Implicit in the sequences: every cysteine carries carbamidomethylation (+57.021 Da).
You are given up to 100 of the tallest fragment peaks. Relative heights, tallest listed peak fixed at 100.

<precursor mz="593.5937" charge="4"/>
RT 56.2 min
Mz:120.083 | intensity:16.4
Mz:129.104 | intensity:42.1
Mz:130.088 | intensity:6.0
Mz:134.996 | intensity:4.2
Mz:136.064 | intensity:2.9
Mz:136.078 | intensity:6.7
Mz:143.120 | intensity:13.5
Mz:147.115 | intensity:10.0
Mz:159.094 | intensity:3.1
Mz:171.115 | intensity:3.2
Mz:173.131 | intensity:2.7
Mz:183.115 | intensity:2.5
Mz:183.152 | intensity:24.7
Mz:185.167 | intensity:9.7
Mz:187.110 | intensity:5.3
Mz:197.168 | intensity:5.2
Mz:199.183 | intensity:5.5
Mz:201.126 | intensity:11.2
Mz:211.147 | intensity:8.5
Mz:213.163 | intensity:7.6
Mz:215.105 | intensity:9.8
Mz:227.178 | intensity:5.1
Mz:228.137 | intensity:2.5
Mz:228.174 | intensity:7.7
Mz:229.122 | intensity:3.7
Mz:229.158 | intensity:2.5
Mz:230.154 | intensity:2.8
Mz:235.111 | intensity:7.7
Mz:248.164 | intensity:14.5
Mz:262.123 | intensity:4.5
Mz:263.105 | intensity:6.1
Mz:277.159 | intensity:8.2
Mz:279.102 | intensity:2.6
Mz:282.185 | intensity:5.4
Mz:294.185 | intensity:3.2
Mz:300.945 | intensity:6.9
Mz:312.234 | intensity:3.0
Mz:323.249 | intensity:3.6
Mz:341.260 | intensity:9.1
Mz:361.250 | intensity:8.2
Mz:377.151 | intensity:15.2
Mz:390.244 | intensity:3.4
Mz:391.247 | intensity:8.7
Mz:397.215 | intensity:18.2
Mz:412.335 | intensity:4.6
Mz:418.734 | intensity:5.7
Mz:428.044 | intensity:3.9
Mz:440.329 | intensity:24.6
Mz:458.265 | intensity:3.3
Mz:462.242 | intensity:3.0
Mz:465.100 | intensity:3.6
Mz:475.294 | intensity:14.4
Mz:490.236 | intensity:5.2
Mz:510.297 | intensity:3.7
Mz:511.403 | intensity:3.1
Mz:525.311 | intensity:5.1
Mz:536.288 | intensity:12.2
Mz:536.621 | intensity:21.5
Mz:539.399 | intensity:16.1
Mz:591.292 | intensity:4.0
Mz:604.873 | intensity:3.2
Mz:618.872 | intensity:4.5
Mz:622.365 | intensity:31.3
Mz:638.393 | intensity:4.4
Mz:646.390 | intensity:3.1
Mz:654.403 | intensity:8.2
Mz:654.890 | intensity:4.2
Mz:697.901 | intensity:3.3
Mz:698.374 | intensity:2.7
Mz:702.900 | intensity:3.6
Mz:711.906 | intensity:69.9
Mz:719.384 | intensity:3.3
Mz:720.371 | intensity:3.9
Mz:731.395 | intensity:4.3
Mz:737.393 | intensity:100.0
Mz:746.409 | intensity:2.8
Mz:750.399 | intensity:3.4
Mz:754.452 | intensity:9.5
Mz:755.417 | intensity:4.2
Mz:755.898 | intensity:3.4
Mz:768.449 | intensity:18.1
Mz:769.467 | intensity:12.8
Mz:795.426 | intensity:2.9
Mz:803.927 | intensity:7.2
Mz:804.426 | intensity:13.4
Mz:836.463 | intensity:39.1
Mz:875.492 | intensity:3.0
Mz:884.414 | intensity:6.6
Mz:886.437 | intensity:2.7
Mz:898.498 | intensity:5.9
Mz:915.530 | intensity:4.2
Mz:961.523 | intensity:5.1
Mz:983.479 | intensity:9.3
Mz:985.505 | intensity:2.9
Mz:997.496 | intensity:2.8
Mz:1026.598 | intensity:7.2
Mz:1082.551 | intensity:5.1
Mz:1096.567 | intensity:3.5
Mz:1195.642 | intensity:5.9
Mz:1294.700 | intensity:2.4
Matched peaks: [(147.115, "y1"), (248.164, "y2"), (361.250, "y3"), (475.294, "y4"), (622.365, "y5"), (737.393, "y6"), (836.463, "y7"), (418.734, "y7 2+"), (228.174, "b2"), (341.260, "b3"), (440.329, "b4"), (539.399, "b5"), (898.498, "b8"), (1026.598, "b9"), (618.872, "b11 2+"), (711.906, "b13 2+"), (768.449, "b14 2+"), (875.492, "b16 2+"), (129.104, "y1-H2O"), (130.088, "y1-NH3"), (230.154, "y2-H2O"), (458.265, "y4-NH3"), (719.384, "y6-H2O"), (720.371, "y6-NH3"), (211.147, "b2-NH3"), (323.249, "b3-H2O"), (702.900, "b13-H2O 2+"), (412.335, "a4"), (511.403, "a5"), (185.167, "internal VL-CO"), (187.110, "internal VD-CO"), (201.126, "internal DI-CO"), (213.163, "internal VL"), (215.105, "internal VD"), (228.137, "internal NL"), (229.122, "internal DI"), (235.111, "internal DF-CO"), (262.123, "internal FN"), (263.105, "internal DF"), (282.185, "internal PIA"), (312.234, "internal VLV"), (377.151, "internal DFN"), (397.215, "internal PIAD"), (490.236, "internal DFNL"), (510.297, "internal PIADI"), (120.083, "immonium F")]
Sequences that fit: {"KVLVVDDEKPIADIVDFNLTK": "near certain, 99%"}
Modified residues: none | Formula: C108H179N25O34 | Source protein: Transcriptional regulatory protein WalR (walR, A0A1D2KJT5) | Position in protein: 5-25 | Species: Brochothrix thermosphacta | Neutral mass: 2370.346 Da

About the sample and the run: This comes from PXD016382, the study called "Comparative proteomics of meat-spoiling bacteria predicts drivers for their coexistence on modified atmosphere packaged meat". Sample details: material: bacterial cells; medium: meat simulation medium; time: exponential growth phase. Digestion of the proteins employed trypsin. Instrument: Q Exactive HF-X, HCD.